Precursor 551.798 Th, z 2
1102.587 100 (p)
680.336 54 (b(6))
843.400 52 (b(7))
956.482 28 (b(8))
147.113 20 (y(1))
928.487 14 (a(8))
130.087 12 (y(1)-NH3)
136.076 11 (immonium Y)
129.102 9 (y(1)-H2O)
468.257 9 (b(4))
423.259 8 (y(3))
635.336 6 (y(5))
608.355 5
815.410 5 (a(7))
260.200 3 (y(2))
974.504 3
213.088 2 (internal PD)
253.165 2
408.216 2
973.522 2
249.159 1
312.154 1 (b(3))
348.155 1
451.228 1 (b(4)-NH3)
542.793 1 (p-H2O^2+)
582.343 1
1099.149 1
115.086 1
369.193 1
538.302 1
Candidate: (pyro)-QSLRPDYIK, high
Share of listed intensity explained: 94% | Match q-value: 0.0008 | Observed mass: 1101.581 Da | Order not fixed by the main ion series: Q1-L3, P5-D6

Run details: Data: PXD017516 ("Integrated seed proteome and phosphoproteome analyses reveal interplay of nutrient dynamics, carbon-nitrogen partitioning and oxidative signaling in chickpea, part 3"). The biological material was derived from Cicer arietinum. Digestion was done with trypsin. Acquired on TripleTOF 6600.